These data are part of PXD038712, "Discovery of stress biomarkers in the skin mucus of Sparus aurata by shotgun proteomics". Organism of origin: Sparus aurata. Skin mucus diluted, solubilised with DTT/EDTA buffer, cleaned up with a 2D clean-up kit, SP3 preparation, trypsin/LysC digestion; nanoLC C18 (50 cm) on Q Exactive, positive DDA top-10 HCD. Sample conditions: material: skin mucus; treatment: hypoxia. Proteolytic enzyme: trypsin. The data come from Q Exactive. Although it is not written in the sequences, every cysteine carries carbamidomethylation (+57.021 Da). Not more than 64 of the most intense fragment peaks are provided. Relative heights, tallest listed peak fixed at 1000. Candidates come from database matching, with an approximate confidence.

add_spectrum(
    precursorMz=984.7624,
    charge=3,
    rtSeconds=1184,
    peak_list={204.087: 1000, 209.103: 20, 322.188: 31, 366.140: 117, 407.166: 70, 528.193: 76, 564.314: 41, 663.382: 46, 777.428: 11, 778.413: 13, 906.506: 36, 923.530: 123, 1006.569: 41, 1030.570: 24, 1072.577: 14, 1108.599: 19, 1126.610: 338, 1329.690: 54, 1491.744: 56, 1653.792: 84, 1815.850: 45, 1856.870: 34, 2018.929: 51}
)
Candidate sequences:
  AHIIEVN(+2028.74)K | 90%
Molecular formula: C119H198N18O67 | Matched intensity: 87%
Explained peaks: 204.087 is oxonium HexNAc, 1126.610 is Y1, 923.530 is Y0, 366.140 is oxonium HexHexNAc, 1653.792 is Y4, 528.193 is oxonium Hex2HexNAc, 1491.744 is Y3, 1329.690 is Y2, 663.382 is b6, 1815.850 is Y5, 564.314 is b5, 322.188 is b3, 209.103 is b2, 777.428 is b7